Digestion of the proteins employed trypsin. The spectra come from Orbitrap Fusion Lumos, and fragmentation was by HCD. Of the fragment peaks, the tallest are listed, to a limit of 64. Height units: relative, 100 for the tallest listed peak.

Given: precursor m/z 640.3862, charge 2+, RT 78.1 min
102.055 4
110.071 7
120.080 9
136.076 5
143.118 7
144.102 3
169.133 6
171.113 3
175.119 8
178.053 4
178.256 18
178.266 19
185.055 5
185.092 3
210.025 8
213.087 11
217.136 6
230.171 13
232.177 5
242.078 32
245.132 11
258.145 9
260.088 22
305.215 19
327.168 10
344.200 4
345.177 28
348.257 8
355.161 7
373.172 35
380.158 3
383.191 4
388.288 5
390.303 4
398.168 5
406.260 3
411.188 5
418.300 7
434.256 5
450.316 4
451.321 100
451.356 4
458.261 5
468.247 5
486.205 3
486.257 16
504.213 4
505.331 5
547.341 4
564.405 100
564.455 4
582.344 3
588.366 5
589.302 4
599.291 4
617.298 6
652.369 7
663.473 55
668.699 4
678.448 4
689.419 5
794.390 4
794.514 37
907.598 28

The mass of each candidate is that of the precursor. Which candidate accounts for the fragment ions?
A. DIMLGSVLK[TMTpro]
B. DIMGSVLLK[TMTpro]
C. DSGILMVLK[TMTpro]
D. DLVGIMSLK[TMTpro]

Answer C: DSGILMVLK[TMTpro].

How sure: 99%
Fragment matches: y2 564.405, y1 451.321, y3 663.473, y4 794.514, b4 373.172, b3-H2O 242.078, a4 345.177, y5 907.598, b3 260.088, whole tag 305.215, b5 486.257, int. LM 245.132, int. SGI 258.145, b4-H2O 355.161, int. GI-CO 143.118, int. LM-CO 217.136, b6 617.298, a5 458.261, b2-H2O 185.055, b5-H2O 468.247, b6-H2O 599.291, int. LMV 344.200, a6 589.302, int. GI 171.113